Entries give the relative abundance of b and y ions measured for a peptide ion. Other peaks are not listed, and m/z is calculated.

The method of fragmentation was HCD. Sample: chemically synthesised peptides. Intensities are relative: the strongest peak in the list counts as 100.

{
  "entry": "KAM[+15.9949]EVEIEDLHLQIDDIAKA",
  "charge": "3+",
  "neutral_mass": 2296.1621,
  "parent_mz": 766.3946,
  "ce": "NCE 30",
  "Mz": [200.139, 218.150, 289.187, 402.271, 476.217, 517.298, 562.309, 575.286, 618.851, 632.325, 656.316, 704.328, 712.858, 745.409, 776.887, 797.428, 817.412, 833.429, 873.468, 890.943, 911.483, 948.456, 986.552, 1004.998, 1040.517, 1049.522, 1061.482, 1085.041, 1174.566],
  "height": [46, 65, 27, 23, 8, 8, 27, 15, 35, 8, 62, 15, 23, 46, 42, 8, 15, 8, 19, 15, 8, 100, 23, 31, 46, 8, 23, 8, 23],
  "assignment": ["b2", "y2", "y3", "y4", "b4", "y5", "y10²⁺", "b5", "y11²⁺", "y6", "b11²⁺", "b6", "b12²⁺", "y7", "b13²⁺", "y14²⁺", "b7", "b14²⁺", "y8", "b15²⁺", "y16²⁺", "b16²⁺", "y9", "b17²⁺", "b18²⁺", "y18²⁺", "b9", "y19²⁺", "b10"]
}

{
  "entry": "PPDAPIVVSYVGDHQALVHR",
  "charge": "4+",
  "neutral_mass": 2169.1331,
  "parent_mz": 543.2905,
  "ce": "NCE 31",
  "Mz": [175.119, 310.140, 312.178, 377.872, 381.177, 411.246, 430.746, 432.227, 478.230, 488.260, 494.260, 516.770, 524.330, 566.305, 591.314, 595.367, 647.836, 690.382, 691.352, 723.426, 740.886, 789.451, 790.421, 860.485, 876.483, 975.512, 1032.533, 1131.602],
  "height": [13, 3, 12, 1, 29, 10, 18, 2, 11, 4, 2, 33, 7, 51, 75, 17, 36, 75, 100, 14, 38, 9, 9, 10, 3, 3, 14, 3],
  "assignment": ["y1", "b3", "y2", "y10³⁺", "b4", "y3", "y7²⁺", "y11³⁺", "b5", "y8²⁺", "y13³⁺", "y9²⁺", "y4", "y10²⁺", "b6", "y5", "y11²⁺", "b7", "y12²⁺", "y6", "y13²⁺", "b8", "y14²⁺", "y7", "b9", "y8", "y9", "y10"]
}

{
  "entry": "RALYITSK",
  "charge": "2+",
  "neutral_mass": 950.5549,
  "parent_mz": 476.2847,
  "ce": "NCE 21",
  "Mz": [147.113, 234.145, 335.193, 359.716, 448.277, 504.293, 611.340, 617.377, 718.425, 795.461, 805.457],
  "height": [54, 84, 58, 10, 9, 23, 5, 76, 100, 9, 72],
  "assignment": ["y1", "y2", "y3", "b6²⁺", "y4", "b4", "y5", "b5", "b6", "y7", "b7"]
}